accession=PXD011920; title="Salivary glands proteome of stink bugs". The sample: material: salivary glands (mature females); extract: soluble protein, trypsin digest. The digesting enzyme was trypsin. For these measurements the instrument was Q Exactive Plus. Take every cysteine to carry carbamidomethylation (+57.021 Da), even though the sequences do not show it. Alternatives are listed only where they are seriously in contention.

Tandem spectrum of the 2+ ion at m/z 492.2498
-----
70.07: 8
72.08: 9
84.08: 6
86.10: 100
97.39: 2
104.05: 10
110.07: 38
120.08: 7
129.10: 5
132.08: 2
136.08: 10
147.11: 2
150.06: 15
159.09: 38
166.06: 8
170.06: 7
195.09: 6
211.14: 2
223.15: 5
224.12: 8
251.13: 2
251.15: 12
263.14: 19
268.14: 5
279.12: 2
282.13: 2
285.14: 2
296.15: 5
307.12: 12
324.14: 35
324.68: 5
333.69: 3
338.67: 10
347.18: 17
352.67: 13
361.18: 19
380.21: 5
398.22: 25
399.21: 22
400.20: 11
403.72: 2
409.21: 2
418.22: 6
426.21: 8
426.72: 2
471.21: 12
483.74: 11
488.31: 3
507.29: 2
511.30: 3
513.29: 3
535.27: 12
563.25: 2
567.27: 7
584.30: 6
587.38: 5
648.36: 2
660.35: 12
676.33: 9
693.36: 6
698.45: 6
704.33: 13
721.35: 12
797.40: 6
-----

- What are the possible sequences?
  WHFLHLM (99%)

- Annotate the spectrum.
  - immonium L/I, 86.10
- immonium W, 159.09
- immonium H, 110.07
- b2, 324.14
- internal HFL, 398.22
- y6++, 399.21
- y2, 263.14
- b5++, 361.18
- y1, 150.06
- b5, 721.35
- internal HFLH, 535.27
- internal LH, 251.15
- b3, 471.21
- y5, 660.35
- y3, 400.20
- precursor-NH3++, 483.74
- immonium M, 104.05
- immonium F, 120.08
- a5, 693.36
- b4, 584.30
- a2, 296.15
- internal LH-CO, 223.15
- internal FLHL, 511.30
- y4, 513.29

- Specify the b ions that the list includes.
  b2, b3, b4 and b5.

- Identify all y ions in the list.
  y1, y2, y3, y4, y5 and y6.

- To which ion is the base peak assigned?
  At m/z 86.10 the ion is immonium L/I, which denotes the immonium ion of leucine or isoleucine.

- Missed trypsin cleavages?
  Count: 0.